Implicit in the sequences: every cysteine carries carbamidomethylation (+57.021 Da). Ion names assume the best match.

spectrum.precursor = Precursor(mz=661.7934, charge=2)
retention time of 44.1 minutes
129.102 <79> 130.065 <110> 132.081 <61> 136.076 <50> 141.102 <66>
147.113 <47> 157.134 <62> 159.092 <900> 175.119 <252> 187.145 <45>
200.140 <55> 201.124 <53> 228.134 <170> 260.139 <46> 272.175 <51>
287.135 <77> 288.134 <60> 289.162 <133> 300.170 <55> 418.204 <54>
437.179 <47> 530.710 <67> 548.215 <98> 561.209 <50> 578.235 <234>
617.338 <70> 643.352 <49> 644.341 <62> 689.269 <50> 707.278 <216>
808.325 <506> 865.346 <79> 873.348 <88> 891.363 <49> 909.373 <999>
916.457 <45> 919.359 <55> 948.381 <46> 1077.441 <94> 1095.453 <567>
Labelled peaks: y1 175.119, y2 289.162, y3 418.204, y4 578.235, y5 707.278, y6 808.325, y7 909.373, y8 1095.453, b2 228.134, y4-NH3 561.209, y5-H2O 689.269, y7-H2O 891.363, y8-H2O 1077.441, a2 200.140, int WT-CO 260.139, int IW-CO 272.175, int WT 288.134, int IW 300.170, Imm-W 159.092
Shortlist:
  [Carbamyl]-AIWTTECENR: 0.99
Mods: carbamylation on the N-terminus; Formula: C54H83N17O20S; Theoretical neutral mass: 1321.5721 Da; Explained intensity: 77%; Backbone bonds with an ion: 8 of 9; Protein match: Eukaryotic translation initiation factor 4E (EIF4E, P06730); Location: 164-173; Organism: Homo sapiens; Measured neutral mass: 1321.572 Da; Order not fixed by the main ion series: A1-I2

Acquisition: Organism(s): Homo sapiens. Conditions of this sample: clinical group: histologically normal; time: adult; material: monocytes; extract: basic reversed-phase peptide fractionation; method: basic reversed-phase fractionation, LTQ Orbitrap Elite; fraction: 19. Fragmentation used: HCD.